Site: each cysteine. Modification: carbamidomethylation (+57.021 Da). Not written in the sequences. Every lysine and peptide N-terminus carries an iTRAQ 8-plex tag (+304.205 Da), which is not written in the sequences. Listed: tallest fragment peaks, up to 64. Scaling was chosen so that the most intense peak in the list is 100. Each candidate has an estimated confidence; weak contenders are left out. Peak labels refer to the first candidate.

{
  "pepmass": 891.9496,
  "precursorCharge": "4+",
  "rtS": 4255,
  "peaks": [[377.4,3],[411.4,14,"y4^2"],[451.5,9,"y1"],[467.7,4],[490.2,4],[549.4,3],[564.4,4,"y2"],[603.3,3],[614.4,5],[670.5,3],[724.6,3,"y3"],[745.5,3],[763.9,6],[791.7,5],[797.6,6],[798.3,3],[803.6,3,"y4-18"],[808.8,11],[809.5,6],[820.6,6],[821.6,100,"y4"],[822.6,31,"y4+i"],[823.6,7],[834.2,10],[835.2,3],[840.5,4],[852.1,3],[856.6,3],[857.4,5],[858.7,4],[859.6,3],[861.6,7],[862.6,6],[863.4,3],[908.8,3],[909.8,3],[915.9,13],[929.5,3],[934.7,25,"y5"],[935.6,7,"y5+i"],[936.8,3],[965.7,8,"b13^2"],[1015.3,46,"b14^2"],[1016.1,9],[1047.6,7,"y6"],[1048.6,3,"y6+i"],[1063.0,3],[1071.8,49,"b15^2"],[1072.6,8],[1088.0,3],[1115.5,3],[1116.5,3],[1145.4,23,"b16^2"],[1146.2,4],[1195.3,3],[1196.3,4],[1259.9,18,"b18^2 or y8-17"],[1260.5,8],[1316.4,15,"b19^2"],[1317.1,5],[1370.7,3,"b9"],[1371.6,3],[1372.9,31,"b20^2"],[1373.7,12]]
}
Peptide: EFCENLSADCRENVIM(ox)TQILPCIK 99%
Molecular formula: C137[13C]14H250N40[15N]2O48S4
Intensity explained: 64%
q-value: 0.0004
Residues the ladder does not order: E1-D9, C10-N13, T17-Q18

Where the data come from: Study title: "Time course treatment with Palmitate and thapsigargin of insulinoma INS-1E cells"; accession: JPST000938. Species sampled: Rattus rattus. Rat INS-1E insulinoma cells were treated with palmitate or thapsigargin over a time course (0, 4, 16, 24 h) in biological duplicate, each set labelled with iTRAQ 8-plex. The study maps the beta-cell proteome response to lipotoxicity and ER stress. Experimental condition: material: INS-1E insulinoma cells; strain: INS-1E. Digest: trypsin. Spectra were recorded on LTQ Orbitrap Velos using CID fragmentation. Fragments were measured at unit resolution, so match them within 0.5 m/z.